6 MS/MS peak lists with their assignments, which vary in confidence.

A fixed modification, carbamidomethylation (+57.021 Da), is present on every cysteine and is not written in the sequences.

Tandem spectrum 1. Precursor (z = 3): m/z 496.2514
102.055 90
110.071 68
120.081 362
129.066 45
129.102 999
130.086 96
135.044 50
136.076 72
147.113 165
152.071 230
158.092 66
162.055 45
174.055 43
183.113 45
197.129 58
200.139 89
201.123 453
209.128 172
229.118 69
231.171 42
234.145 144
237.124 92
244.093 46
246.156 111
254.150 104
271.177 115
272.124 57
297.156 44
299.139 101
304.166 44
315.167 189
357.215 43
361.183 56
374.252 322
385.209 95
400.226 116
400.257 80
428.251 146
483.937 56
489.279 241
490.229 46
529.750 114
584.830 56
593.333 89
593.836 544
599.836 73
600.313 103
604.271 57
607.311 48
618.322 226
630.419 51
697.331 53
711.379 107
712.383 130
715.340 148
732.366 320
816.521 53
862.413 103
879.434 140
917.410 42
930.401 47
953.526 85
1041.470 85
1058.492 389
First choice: LSNLGDVIYYN[Deamidated]SK
Assignment confidence: good, 95%
Peak identities: 147.11 -> y1 +K | 234.15 -> y2 +S | 201.12 -> b2 +LS | 315.17 -> b3 +N | 428.25 -> b4 +L | 129.10 -> y1-H2O | 130.09 -> y1-NH3 | 183.11 -> b2-H2O | 297.16 -> b3-H2O | 400.26 -> a4 | 136.08 -> immonium Y

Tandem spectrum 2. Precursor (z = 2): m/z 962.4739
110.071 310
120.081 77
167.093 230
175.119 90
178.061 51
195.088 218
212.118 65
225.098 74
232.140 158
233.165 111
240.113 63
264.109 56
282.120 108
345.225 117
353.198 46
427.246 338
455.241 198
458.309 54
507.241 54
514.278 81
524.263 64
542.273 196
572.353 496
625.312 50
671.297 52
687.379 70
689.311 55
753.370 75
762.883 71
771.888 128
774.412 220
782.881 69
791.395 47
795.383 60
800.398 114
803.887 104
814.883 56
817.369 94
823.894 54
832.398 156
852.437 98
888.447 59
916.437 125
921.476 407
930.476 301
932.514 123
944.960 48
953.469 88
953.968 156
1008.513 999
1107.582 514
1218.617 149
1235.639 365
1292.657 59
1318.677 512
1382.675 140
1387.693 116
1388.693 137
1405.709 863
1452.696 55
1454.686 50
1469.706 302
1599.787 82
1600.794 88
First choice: FLGHSM[Oxidation]QVSFSDNLLGR
Assignment confidence: firm, 99%
Peak identities: 175.12 -> y1 +R | 232.14 -> y2 +G | 345.23 -> y3 +L | 458.31 -> y4 +L | 572.35 -> y5 +N | 687.38 -> y6 +D | 774.41 -> y7 +S | 921.48 -> y8 +F | 1008.51 -> y9 +S | 1107.58 -> y10 +V | 1235.64 -> y11 +Q | 1382.68 -> y12 +M[Oxidation] | 1469.71 -> y13 +S | 803.89 -> y14²⁺ +H | 832.40 -> y15²⁺ +G | 455.24 -> b4 | 542.27 -> b5 +S | 689.31 -> b6 +M[Oxidation] | 817.37 -> b7 +Q | 916.44 -> b8 +V | 1218.62 -> y11-NH3 | 1318.68 -> y12-CH4SO | 1405.71 -> y13-CH4SO | 771.89 -> y14-CH4SO²⁺ | 1599.79 -> y15-CH4SO | 800.40 -> y15-CH4SO²⁺ | 524.26 -> b5-H2O | 625.31 -> b6-CH4SO | 671.30 -> b6-H2O | 753.37 -> b7-CH4SO | 852.44 -> b8-CH4SO | 233.17 -> a2 | 427.25 -> a4 | 514.28 -> a5 | 888.45 -> a8 | 930.48 -> parent-CH4SO²⁺ | 953.47 -> parent-H2O²⁺ | 953.97 -> parent-NH3²⁺ | 167.09 -> int. GH-CO | 195.09 -> int. GH | 225.10 -> int. HS | 264.11 -> int. GHS-H2O | 282.12 -> int. GHS | 110.07 -> immonium H | 120.08 -> immonium F | 1600.79 -> y15-CH4SO+i

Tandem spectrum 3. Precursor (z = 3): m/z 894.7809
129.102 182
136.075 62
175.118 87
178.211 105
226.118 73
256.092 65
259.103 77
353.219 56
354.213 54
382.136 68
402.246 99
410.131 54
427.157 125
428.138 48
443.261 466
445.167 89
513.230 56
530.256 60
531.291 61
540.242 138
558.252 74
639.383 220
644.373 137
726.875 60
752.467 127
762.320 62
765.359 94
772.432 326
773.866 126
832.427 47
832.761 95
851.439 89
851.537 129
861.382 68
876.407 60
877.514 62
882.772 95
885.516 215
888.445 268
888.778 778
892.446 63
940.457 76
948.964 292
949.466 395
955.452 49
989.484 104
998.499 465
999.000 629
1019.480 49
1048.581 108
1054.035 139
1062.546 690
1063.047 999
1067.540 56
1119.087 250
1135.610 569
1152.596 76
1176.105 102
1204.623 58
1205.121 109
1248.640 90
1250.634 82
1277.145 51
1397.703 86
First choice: EGSGNIKVNNRDFN[Deamidated]SYIQLENLR via the M+1 peak
Assignment confidence: good, 95%
Peak identities: 175.12 -> y1 +R | 402.25 -> y3 +NL | 531.29 -> y4 +E | 644.37 -> y5 +L | 772.43 -> y6 +Q | 885.52 -> y7 +I | 443.26 -> y7²⁺ | 1048.58 -> y8 +Y | 1135.61 -> y9 +S | 1250.63 -> y10 +N[Deamidated] | 1397.70 -> y11 +F | 948.96 -> y15²⁺ | 998.50 -> y16²⁺ +V | 1062.55 -> y17²⁺ +K | 1119.09 -> y18²⁺ +I | 1176.11 -> y19²⁺ +N | 1204.62 -> y20²⁺ +G | 832.43 -> y21³⁺ +S | 851.44 -> y22³⁺ +G | 445.17 -> b5 | 558.25 -> b6 +I | 773.87 -> b14²⁺ | 955.45 -> b17²⁺ +SYI | 1019.48 -> b18²⁺ +Q | 940.46 -> y15-NH3²⁺ | 989.48 -> y16-H2O²⁺ | 1054.04 -> y17-NH3²⁺ | 256.09 -> b3-H2O | 427.16 -> b5-H2O | 428.14 -> b5-NH3 | 540.24 -> b6-H2O | 765.36 -> b14-NH3²⁺ | 530.26 -> a6 | 888.45 -> parent-H2O³⁺ | 888.78 -> parent-NH3³⁺ | 259.10 -> int. SGN | 136.08 -> immonium Y | 832.76 -> y21³⁺+i | 949.47 -> y15²⁺+i | 999.00 -> y16²⁺+i | 1063.05 -> y17²⁺+i | 1205.12 -> y20²⁺+i

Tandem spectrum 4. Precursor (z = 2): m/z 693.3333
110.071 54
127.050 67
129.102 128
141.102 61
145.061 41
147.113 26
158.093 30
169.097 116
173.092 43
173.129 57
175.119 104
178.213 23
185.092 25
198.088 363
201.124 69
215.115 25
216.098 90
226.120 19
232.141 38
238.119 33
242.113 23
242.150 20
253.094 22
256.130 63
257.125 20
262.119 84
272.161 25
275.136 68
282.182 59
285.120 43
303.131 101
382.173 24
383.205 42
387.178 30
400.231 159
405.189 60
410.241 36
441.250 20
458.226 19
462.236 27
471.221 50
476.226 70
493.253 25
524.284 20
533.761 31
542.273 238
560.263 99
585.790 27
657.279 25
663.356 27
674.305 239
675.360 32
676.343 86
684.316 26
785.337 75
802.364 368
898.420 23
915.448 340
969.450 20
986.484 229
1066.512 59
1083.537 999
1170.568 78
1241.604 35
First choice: [Acetyl]-TASPALQNCPQR via the M+1 peak
Assignment confidence: good, 90%
Peak identities: 175.12 -> y1 +R | 400.23 -> y3 +PQ | 560.26 -> y4 +C | 674.31 -> y5 +N | 802.36 -> y6 +Q | 915.45 -> y7 +L | 458.23 -> y7²⁺ | 986.48 -> y8 +A | 1083.54 -> y9 +P | 542.27 -> y9²⁺ | 1170.57 -> y10 +S | 585.79 -> y10²⁺ | 1241.60 -> y11 +A | 158.09 -> y1-NH3 | 383.21 -> y3-NH3 | 657.28 -> y5-NH3 | 785.34 -> y6-NH3 | 898.42 -> y7-NH3 | 969.45 -> y8-NH3 | 1066.51 -> y9-NH3 | 533.76 -> y9-NH3²⁺ | 141.10 -> int. PA-CO | 169.10 -> int. PA | 185.09 -> int. SP | 226.12 -> int. PQ | 238.12 -> int. ASP-H2O | 242.15 -> int. LQ | 256.13 -> int. ASP | 282.18 -> int. PAL | 410.24 -> int. PALQ | 524.28 -> int. PALQN | 684.32 -> int. PALQNC

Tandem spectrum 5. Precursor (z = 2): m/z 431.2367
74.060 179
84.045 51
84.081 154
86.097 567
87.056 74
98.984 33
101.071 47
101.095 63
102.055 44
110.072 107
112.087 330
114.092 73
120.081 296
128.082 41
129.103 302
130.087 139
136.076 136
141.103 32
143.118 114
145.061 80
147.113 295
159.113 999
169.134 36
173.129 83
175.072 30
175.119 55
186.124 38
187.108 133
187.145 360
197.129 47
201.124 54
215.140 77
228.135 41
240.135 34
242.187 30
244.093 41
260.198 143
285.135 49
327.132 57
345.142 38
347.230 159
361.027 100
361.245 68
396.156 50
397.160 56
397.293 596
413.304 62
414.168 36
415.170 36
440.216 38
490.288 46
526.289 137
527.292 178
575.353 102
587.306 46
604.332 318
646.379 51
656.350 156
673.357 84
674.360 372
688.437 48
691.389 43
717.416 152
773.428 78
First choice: [Acetyl]-TLNETLK via the M+1 peak
Assignment confidence: good, 90%
Peak identities: 147.11 -> y1 +K | 260.20 -> y2 +L | 361.25 -> y3 +T | 490.29 -> y4 +E | 604.33 -> y5 +N | 717.42 -> y6 +L | 129.10 -> y1-H2O | 130.09 -> y1-NH3 | 242.19 -> y2-H2O | 587.31 -> y5-NH3 | 327.13 -> int. NET-H2O | 345.14 -> int. NET | 74.06 -> immonium T | 84.05 -> immonium E-H2O | 84.08 -> immonium K-NH3 | 86.10 -> immonium L/I | 87.06 -> immonium N | 102.06 -> immonium E

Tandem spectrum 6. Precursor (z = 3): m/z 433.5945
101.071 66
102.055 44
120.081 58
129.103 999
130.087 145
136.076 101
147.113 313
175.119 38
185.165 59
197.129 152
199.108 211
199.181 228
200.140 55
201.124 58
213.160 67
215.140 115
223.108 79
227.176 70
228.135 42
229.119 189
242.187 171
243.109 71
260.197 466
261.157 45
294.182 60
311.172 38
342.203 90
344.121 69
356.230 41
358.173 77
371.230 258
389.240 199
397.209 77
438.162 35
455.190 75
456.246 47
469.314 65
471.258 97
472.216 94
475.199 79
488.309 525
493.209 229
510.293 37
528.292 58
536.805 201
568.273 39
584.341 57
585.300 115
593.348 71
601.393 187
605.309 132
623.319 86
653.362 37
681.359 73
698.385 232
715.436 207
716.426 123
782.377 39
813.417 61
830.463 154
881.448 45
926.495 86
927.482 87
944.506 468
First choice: ILKNN[Deamidated]NIVELK
Assignment confidence: fair, 80%
Close rivals: ILKNNN[Deamidated]IVELK - speculative, 15%
Peak identities under the best match: 147.11 -> y1 +K | 260.20 -> y2 +L | 389.24 -> y3 +E | 488.31 -> y4 +V | 601.39 -> y5 +I | 715.44 -> y6 +N | 830.46 -> y7 +N[Deamidated] | 944.51 -> y8 +N | 536.81 -> y9²⁺ +K | 593.35 -> y10²⁺ +L | 227.18 -> b2 +IL | 469.31 -> b4 +KN | 584.34 -> b5 +N[Deamidated] | 698.39 -> b6 +N | 129.10 -> y1-H2O | 130.09 -> y1-NH3 | 242.19 -> y2-H2O | 371.23 -> y3-H2O | 926.50 -> y8-H2O | 927.48 -> y8-NH3 | 528.29 -> y9-NH3²⁺ | 681.36 -> b6-NH3 | 199.18 -> a2 | 185.17 -> int. IV-CO | 200.14 -> int. NI-CO | 201.12 -> int. VE-CO | 213.16 -> int. IV | 228.14 -> int. NI | 229.12 -> int. VE | 342.20 -> int. IVE | 344.12 -> int. NN[Deamidated]N | 356.23 -> int. LKN | 358.17 -> int. KNN[Deamidated] | 456.25 -> int. NIVE | 471.26 -> int. LKNN[Deamidated] | 472.22 -> int. KNN[Deamidated]N | 102.06 -> immonium E

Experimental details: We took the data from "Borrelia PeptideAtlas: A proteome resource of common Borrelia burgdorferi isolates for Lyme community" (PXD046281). The sample was prepared from Borreliella burgdorferi. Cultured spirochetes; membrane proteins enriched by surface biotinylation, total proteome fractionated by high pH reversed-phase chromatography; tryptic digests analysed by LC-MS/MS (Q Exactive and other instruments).